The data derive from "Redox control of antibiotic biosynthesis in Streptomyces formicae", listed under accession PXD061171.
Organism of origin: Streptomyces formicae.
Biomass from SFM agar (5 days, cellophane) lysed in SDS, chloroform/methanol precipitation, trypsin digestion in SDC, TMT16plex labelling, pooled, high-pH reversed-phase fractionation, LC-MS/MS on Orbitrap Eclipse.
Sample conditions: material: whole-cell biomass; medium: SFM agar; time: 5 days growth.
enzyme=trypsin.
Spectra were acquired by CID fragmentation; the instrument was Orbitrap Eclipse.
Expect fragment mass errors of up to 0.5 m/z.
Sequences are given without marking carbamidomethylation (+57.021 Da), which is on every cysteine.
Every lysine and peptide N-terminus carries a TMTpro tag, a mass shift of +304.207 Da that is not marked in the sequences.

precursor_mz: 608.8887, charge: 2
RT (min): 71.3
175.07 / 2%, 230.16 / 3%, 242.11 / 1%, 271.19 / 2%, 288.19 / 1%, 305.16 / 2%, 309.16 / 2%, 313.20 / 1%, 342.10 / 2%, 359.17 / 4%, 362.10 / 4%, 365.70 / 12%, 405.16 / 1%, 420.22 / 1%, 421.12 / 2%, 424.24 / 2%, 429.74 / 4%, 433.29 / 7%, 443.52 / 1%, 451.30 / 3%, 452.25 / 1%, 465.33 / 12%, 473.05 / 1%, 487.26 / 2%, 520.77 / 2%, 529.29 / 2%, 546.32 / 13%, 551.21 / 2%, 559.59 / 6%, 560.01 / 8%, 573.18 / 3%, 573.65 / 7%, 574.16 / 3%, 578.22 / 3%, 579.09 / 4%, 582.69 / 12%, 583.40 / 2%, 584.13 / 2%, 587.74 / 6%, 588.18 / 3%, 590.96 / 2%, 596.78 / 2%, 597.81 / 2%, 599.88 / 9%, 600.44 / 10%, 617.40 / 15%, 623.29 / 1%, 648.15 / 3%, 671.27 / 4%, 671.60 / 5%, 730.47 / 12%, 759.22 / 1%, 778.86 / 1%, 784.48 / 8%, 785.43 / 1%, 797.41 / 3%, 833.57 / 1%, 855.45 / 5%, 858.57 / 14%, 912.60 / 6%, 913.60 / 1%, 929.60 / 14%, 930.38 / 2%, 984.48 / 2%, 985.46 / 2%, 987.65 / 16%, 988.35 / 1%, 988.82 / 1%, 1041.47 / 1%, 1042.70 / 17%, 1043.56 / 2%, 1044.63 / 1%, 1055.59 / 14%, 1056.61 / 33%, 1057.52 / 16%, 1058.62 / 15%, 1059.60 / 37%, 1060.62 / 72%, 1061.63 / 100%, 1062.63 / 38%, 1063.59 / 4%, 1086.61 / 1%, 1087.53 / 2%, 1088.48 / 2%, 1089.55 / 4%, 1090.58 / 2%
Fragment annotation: 175.07: y1 +R; 288.19: y2 +L; 359.17: y3 +A; 600.44: y5 +LQ; 784.48: y7 +LA; 433.29: b2 +GA; 546.32: b3 +L; 617.40: b4 +A; 730.47: b5 +L; 858.57: b6 +Q; 929.60: b7 +A; 1042.70: b8 +L; 271.19: y2-NH3; 583.40: y5-NH3; 912.60: b7-NH3; 599.88: prec-H2O²⁺; 785.43: y7 13C; 913.60: b7-NH3 13C; 1043.56: b8 13C
Match: GALALQALR
Confidence in the match: very strong
Runners-up: none close
Molecular formula: C48[13C]7H98N14[15N]2O14
Calculated monoisotopic mass: 1215.7624 Da
Error: +0.4 ppm
Share of listed intensity explained: 21%
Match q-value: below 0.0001
Neutral mass: 1215.763 Da
Residues whose order the peaks leave open: G1-A2